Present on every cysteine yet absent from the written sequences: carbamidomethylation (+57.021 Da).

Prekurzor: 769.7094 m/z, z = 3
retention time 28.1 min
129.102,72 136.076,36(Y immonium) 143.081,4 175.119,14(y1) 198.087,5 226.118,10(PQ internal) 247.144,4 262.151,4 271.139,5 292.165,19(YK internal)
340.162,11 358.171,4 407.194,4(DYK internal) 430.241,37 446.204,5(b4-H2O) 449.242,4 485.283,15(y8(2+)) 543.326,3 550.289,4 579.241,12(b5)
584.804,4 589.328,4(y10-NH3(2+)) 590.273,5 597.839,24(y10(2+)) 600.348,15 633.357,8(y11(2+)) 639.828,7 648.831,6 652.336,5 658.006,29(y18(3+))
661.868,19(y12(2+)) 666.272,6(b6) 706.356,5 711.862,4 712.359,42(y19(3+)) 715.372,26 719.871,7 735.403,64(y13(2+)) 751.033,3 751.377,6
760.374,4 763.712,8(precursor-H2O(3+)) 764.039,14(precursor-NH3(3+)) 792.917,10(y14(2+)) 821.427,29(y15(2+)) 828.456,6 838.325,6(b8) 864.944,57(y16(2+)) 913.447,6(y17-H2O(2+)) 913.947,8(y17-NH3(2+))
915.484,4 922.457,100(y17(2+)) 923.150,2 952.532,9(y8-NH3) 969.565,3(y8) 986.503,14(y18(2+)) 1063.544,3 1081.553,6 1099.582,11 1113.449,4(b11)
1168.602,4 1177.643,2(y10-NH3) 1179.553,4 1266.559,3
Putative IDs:
1. GDYKDSGDFGAPQPQVQSVRR | 99%
Elemental formula: C98H151N31O34; Calculated mass: 2306.1040 Da; Mass error: +1.0 ppm; Backbone bonds with an ion: 12 of 20; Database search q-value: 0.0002; Protein's organism: Bos taurus; Measured neutral mass: 2306.106 Da; Residues the ladder does not order: G1-D2, P12-Q13, P14-R20

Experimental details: The sample was prepared from Bos taurus. Recorded for this sample: material: lens cortex (laser capture microdissected). Digestion: trypsin. Tandem mass spectra were obtained on Q Exactive Plus by means of HCD fragmentation.